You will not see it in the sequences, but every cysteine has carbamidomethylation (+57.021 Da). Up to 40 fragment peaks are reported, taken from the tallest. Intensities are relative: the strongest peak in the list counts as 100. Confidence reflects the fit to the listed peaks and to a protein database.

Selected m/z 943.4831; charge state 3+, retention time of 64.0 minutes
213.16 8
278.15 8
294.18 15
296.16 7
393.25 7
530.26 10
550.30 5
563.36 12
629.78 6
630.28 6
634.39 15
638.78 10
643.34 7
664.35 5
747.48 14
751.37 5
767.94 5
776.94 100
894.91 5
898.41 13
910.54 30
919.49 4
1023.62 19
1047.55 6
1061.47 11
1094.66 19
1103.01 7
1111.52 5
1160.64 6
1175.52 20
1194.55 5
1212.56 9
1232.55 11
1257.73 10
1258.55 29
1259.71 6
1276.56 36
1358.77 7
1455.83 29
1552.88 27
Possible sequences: {"LVAEHNSM[Oxidation]YNTPPTYAIYIAGLVFK": "very strong"}
Mass error: +0.7 ppm; Share of listed intensity explained: 92%; Backbone bonds with an ion: 19 of 24; Protein match: Phosphoserine aminotransferase (serC, Q0KDI3); Position in protein: 266-290; Measured neutral mass: 2827.427 Da; Residues whose order the peaks leave open: L1-V2, A3-H5, G21-L22, F24-K25
Annotated peaks: 776.94 is y14^2+, 1276.56 is b11, 910.54 is y8, 1455.83 is y13, 1258.55 is b11-H2O, 1552.88 is y14, 1175.52 is b10, 1023.62 is y9, 1094.66 is y10, 634.39 is y6, 294.18 is y2, 747.48 is y7, 898.41 is b8, 563.36 is y5, 1061.47 is b9, 638.78 is b11^2+, 1257.73 is y11, 530.26 is int(PPTYA), 1212.56 is b11-CH4SO, 278.15 is int(TPP-H2O), 213.16 is b2, 296.16 is int(TPP), 1358.77 is y12, 393.25 is y3, 643.34 is int(PPTYAI), 630.28 is b11-NH3^2+, 629.78 is b11-H2O^2+, 767.94 is y14-H2O^2+, 1111.52 is b10-CH4SO, 664.35 is b6, 751.37 is b7, 894.91 is b16-NH3^2+, 550.30 is b5

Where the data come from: Derived from Cupriavidus necator H16. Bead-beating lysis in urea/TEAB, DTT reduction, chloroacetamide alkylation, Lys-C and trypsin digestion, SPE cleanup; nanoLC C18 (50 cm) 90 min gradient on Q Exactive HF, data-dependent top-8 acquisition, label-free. Recorded for this sample: strain: H16 (DSM 428); genome: GCA_000009285.2; material: whole cells; setting: chemostat steady state; medium: minimal medium, ammonium limitation (fructose carbon source); dilution rate: 0.25 per hour. Protease for the digest: trypsin. Fragmentation was carried out by HCD, with Q Exactive HF as the instrument.